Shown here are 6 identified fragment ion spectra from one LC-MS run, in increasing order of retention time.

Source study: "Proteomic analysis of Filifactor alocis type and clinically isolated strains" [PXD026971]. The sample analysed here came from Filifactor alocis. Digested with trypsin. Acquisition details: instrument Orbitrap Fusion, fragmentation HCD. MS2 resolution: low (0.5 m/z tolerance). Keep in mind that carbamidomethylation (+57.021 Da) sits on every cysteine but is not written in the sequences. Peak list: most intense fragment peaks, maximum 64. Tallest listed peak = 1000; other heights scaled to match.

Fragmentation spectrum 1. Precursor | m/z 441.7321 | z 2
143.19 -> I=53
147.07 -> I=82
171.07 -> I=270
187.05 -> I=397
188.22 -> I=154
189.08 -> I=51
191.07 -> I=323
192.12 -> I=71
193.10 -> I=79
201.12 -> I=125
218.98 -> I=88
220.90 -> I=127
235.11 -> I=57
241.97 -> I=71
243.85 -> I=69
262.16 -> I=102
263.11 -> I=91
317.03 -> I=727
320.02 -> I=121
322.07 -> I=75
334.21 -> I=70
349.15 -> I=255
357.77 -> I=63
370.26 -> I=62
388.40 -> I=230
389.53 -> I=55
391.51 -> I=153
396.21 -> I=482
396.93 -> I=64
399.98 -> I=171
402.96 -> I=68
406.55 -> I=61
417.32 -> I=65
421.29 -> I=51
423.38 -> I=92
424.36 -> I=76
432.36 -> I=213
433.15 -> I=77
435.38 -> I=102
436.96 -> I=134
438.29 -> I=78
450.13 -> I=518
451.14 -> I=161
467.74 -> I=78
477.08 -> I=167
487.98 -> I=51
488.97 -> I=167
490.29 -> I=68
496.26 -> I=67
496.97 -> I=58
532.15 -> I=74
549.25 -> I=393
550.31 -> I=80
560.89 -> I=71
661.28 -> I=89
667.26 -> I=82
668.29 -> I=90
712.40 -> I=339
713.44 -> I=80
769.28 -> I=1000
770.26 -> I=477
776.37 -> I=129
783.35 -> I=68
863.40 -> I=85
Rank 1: IGYVTSDK
Certainty: 99%
Elemental formula: C39H63N9O14
Calculated mass: 881.4494 Da
Precursor mass error: +0.2 ppm
Intensity explained: 39%
Taxon: Filifactor alocis
Ions assigned: a2 143.19; y1 147.07; b2 171.07; y2 262.16; b3 334.21; y3 349.15; y4 450.13; y4+i 451.14; y5-NH3 532.15; y5 549.25; y5+i 550.31; y6 712.40; y6+i 713.44; y7 769.28; y7+i 770.26

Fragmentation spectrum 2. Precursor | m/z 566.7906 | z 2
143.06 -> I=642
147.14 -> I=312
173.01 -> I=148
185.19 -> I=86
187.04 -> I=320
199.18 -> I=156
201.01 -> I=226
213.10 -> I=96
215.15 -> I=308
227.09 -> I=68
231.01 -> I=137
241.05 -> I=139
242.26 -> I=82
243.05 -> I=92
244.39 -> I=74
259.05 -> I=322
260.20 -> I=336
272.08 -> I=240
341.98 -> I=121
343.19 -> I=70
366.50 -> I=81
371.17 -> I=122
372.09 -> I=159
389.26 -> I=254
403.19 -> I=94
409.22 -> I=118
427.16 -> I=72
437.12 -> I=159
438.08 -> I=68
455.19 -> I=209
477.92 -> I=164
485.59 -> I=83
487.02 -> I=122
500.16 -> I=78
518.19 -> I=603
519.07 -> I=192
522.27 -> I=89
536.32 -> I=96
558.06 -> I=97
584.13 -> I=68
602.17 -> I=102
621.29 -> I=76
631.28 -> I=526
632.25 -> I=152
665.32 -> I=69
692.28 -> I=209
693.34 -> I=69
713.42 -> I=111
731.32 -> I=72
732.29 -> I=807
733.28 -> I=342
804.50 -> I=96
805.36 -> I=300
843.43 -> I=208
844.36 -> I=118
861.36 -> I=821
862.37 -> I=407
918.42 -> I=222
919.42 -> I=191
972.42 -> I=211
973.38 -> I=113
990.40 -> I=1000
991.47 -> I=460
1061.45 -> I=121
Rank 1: AAEETIEEIK
Certainty: 99%
Elemental formula: C48H81N11O20
Calculated mass: 1131.5659 Da
Precursor mass error: +0.6 ppm
Intensity explained: 57%
Taxon: Filifactor alocis
Ions assigned: b2 143.06; y1 147.14; y2 260.20; b3 272.08; y3-H2O 371.17; y3 389.26; y4-H2O 500.16; y4 518.19; y4+i 519.07; y5 631.28; y5+i 632.25; y6 732.29; y6+i 733.28; y7-H2O 843.43; y7 861.36; y7+i 862.37; y8-H2O 972.42; y8 990.40; y8+i 991.47; y9 1061.45

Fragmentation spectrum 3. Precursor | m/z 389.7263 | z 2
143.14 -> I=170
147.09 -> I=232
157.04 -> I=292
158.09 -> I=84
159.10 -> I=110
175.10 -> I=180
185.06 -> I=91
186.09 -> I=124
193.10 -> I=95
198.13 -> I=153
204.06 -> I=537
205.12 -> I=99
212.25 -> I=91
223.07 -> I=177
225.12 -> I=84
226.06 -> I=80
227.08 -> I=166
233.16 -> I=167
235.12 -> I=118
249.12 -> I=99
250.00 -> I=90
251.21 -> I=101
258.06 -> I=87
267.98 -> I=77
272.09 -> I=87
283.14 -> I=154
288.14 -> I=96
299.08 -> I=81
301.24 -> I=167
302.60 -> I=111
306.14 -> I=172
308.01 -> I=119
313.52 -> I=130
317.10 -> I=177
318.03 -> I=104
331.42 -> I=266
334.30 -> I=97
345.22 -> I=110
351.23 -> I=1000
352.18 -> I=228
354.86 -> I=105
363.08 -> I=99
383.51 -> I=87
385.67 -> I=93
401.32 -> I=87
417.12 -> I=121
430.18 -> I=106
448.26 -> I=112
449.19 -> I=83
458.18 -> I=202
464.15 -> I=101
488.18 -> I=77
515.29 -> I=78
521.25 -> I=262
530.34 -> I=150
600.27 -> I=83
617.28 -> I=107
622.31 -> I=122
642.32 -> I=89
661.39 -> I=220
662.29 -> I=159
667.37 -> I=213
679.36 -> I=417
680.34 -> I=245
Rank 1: VGTGIFGK
Certainty: 99%
Elemental formula: C36H59N9O10
Calculated mass: 777.4385 Da
Precursor mass error: -0.6 ppm
Intensity explained: 33%
Taxon: Filifactor alocis
Ions assigned: y1 147.09; b2 157.04; y2-H2O 186.09; y2 204.06; b3 258.06; y3 351.23; y3+i 352.18; y5 521.25; y6 622.31; y7 679.36

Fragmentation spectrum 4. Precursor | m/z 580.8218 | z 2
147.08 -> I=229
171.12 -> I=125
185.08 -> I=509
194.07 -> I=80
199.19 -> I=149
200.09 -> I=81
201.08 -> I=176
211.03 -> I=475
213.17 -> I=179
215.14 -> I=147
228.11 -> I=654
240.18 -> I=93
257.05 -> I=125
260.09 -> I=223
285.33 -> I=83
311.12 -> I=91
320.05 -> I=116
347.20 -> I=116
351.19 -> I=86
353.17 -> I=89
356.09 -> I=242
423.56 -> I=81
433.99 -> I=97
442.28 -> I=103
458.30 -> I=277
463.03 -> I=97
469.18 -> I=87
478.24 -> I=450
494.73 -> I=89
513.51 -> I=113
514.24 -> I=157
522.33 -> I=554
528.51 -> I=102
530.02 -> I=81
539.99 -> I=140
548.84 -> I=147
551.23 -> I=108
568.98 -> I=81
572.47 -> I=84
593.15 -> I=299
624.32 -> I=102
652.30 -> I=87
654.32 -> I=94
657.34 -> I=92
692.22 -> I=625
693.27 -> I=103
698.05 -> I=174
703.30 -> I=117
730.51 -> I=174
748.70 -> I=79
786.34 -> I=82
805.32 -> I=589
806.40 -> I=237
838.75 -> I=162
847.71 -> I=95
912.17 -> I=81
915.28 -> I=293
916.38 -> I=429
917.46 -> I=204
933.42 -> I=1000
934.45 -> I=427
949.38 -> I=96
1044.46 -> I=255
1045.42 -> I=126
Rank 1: VQQIVDMSIK
Certainty: 99%
Elemental formula: C50H89N13O16S
Calculated mass: 1159.6271 Da
Precursor mass error: +1.7 ppm
Intensity explained: 48%
Taxon: Filifactor alocis
Ions assigned: y1 147.08; b2-NH3 211.03; b2 228.11; y2 260.09; y3 347.20; b3 356.09; b4 469.18; y4 478.24; b5-NH3 551.23; y5 593.15; y6 692.22; y6+i 693.27; y7 805.32; y7+i 806.40; y8 933.42; y8+i 934.45; y9-NH3 1044.46; y9-NH3+i 1045.42

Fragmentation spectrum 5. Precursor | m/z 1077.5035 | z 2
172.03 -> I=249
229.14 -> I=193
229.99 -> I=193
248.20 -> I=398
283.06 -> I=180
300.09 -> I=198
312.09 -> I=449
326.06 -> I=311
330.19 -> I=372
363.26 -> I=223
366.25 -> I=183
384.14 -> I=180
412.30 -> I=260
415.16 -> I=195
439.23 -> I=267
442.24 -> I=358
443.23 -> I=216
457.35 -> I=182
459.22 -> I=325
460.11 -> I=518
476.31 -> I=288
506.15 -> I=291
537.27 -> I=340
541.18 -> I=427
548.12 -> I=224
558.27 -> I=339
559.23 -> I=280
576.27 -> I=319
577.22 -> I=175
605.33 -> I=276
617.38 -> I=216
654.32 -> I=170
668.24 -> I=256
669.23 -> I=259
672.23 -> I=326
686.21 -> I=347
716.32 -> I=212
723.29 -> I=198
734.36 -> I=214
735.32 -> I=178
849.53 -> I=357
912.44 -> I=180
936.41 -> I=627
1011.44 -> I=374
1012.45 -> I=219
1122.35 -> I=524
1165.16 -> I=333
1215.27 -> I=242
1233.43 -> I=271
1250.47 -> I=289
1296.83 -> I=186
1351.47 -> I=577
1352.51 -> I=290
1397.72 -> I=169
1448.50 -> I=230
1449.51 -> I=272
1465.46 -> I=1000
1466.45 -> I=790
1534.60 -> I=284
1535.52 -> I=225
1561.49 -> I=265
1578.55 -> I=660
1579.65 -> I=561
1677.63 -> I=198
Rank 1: NGGTFVLNTQWSDEELDTK
Certainty: 99%
Elemental formula: C93H140N24O35
Calculated mass: 2152.9913 Da
Precursor mass error: +0.5 ppm
Intensity explained: 54%
Taxon: Filifactor alocis
Ions assigned: b2 172.03; b3 229.14; y2 248.20; b4-H2O 312.09; b4 330.19; y3 363.26; b5-H2O 459.22; b5-NH3 460.11; y4 476.31; b6-H2O 558.27; b6 576.27; y5 605.33; b7-NH3 672.23; y6-H2O 716.32; y6 734.36; y7 849.53; y8 936.41; y9 1122.35; y10-NH3 1233.43; y10 1250.47; y11 1351.47; y11+i 1352.51; y12 1465.46; y12+i 1466.45; y13 1578.55; y13+i 1579.65; y14 1677.63

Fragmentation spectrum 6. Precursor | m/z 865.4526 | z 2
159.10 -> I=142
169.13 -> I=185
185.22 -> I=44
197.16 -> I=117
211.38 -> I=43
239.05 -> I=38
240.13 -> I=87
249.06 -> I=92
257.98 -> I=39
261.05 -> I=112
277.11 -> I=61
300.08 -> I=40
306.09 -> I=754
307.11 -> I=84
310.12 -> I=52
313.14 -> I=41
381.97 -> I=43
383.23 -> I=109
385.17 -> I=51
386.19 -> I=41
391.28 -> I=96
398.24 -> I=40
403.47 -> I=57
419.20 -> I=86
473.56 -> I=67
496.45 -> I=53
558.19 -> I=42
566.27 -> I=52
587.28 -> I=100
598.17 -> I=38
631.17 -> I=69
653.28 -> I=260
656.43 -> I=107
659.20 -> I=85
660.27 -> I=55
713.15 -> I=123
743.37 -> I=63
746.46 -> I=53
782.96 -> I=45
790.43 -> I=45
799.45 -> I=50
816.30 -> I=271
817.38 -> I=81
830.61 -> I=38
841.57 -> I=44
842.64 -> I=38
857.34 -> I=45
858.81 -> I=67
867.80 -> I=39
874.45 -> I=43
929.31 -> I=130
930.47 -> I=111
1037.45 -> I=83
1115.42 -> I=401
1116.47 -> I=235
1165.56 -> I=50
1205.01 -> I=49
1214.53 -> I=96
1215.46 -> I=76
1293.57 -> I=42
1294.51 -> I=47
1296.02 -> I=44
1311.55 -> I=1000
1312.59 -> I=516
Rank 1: AAYLPVWLYSYQQK
Certainty: 99%
Elemental formula: C85H120N18O21
Calculated mass: 1728.8875 Da
Precursor mass error: +1.8 ppm
Intensity explained: 65%
Taxon: Filifactor alocis
Ions assigned: imm(W) 159.10; y2-NH3 257.98; b3 306.09; y3-H2O 385.17; a4 391.28; b4 419.20; y8(2+) 558.19; y4 566.27; a6 587.28; y5 653.28; y10(2+) 656.43; y11(2+) 713.15; y6 816.30; y6+i 817.38; y7 929.31; y8 1115.42; y8+i 1116.47; y9 1214.53; y9+i 1215.46; y10-H2O 1293.57; y10-NH3 1294.51; y10 1311.55; y10+i 1312.59